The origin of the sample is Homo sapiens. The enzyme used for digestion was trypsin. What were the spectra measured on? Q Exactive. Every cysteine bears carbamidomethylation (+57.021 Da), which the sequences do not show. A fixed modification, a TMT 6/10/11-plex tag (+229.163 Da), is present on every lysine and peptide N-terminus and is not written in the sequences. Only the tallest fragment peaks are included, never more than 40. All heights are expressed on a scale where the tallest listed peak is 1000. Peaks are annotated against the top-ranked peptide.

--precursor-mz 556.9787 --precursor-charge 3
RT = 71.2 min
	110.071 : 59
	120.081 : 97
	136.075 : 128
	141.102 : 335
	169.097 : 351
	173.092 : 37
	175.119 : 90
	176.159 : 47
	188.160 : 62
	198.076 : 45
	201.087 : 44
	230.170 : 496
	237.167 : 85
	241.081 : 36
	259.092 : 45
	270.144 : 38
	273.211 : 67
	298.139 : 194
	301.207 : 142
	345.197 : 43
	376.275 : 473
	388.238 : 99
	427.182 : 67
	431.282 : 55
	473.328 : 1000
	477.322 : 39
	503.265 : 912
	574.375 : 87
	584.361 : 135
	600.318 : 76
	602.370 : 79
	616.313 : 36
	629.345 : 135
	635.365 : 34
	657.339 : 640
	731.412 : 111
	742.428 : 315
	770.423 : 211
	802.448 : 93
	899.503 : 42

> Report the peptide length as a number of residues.
Residue count: 12.

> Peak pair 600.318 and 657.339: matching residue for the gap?
The step is 57.021; glycine (G) has residue mass 57.021 and matches it.

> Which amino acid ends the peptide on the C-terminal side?
Lysine, i.e. K.

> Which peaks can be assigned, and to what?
{"141.102": "internal-PA-28", "169.097": "internal-PA", "173.092": "internal-AE-28", "201.087": "internal-AE", "230.170": "tag ion", "237.167": "y2(2+)", "241.081": "internal-EE-18", "259.092": "internal-EE", "273.211": "a1", "298.139": "internal-PAE", "301.207": "b1", "376.275": "y1", "388.238": "b2", "427.182": "internal-PAEE", "473.328": "y2", "503.265": "b3", "584.361": "y3-18", "600.318": "b4", "602.370": "y3", "629.345": "a5", "657.339": "b5", "731.412": "y4", "742.428": "a6", "770.423": "b6", "802.448": "y5", "899.503": "y6"}

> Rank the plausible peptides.
ASDPGLPAEEPK, very strong

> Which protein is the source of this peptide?
Multifunctional protein CAD (CAD, P27708), residues 1858 to 1869.

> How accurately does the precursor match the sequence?
By calculation the m/z is 556.9785, which means an error of +0.4 ppm.